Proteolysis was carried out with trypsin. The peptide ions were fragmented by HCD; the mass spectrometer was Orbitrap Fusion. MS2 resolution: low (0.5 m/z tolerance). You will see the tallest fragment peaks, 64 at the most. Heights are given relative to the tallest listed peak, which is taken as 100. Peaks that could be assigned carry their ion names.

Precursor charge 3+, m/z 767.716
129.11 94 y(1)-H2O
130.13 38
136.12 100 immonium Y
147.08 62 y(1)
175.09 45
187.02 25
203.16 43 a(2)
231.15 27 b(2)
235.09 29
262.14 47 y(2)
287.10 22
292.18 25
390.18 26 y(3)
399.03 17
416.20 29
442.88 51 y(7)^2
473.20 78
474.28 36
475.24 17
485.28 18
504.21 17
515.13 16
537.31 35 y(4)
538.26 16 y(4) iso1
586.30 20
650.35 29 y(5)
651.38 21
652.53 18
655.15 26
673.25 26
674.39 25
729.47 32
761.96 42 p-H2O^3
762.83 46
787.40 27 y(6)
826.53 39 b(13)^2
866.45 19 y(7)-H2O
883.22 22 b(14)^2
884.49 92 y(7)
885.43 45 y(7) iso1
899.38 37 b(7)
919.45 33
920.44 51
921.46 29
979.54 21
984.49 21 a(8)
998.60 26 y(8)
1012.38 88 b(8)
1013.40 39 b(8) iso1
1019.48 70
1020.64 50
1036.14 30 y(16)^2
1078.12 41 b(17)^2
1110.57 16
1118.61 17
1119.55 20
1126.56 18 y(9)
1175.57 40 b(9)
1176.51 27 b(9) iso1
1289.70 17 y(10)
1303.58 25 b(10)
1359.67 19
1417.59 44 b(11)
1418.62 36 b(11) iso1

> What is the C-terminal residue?
Lysine [K].

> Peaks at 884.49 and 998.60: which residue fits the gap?
Gap 114.11: asparagine (N), residue mass 114.04.

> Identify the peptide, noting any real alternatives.
- TESYRDFIYQNPHIFKDK (confident, 99%)

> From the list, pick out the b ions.
b2, b7, b8, b9, b10, b11, b13, b14 and b17.

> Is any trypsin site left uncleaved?
Yes, 2: after R5 and K16.

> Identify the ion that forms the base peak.
For m/z 136.12, the assignment is immonium Y: the immonium ion of tyrosine.